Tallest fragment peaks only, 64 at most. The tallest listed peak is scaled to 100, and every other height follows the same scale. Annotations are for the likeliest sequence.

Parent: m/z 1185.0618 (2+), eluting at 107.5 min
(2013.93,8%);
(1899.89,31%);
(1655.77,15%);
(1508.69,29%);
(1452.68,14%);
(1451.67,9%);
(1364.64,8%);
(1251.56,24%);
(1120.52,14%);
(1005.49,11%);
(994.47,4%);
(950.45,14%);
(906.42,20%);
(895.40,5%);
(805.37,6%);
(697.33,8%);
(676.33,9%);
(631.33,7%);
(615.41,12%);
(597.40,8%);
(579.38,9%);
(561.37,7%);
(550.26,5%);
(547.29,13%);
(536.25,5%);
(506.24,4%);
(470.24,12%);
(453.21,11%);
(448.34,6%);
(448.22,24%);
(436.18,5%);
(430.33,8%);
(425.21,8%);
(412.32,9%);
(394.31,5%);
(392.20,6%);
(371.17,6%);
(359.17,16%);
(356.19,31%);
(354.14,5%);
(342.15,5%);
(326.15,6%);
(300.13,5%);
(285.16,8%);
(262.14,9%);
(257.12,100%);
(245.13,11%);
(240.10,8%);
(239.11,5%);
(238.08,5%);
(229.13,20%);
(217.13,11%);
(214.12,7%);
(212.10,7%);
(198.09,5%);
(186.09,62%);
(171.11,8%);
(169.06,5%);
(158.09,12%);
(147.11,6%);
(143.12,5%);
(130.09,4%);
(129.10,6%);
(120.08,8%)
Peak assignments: [(147.11, "y1"), (262.14, "y2"), (448.22, "y3"), (547.29, "y4"), (676.33, "y5"), (805.37, "y6"), (906.42, "y7"), (1120.52, "y9"), (1251.56, "y10"), (1451.67, "y12"), (1508.69, "y13"), (1655.77, "y14"), (1899.89, "y16"), (950.45, "y16++"), (2013.93, "y17"), (186.09, "b2"), (257.12, "b3"), (356.19, "b4"), (470.24, "b5"), (1005.49, "b10"), (1364.64, "b13"), (129.10, "y1-H2O"), (130.09, "y1-NH3"), (169.06, "b2-NH3"), (239.11, "b3-H2O"), (240.10, "b3-NH3"), (453.21, "b5-NH3"), (550.26, "b6-NH3"), (697.33, "b7-NH3"), (158.09, "a2"), (229.13, "a3"), (143.12, "int AV-CO"), (171.11, "int AV"), (212.10, "int NP"), (214.12, "int VN"), (217.13, "int PF-CO"), (245.13, "int PF"), (285.16, "int AVN"), (359.17, "int NPF"), (392.20, "int PFF"), (506.24, "int NPFF"), (536.25, "int PFFGS"), (120.08, "immonium F"), (1452.68, "y12 M+1")]
Leading candidate: NAAVNPFFGSIMDVTEEVWDK
Probability: 0.60
Not ruled out: NAAVNPFFGSLMDVTEEVWDK (0.35)
Mass alone cannot separate the I and L versions.

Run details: The sample under study is from Homo sapiens. The sample: material: kidney tissue; method: LC-MS/MS, Q Exactive HF. Peptides were fragmented with HCD.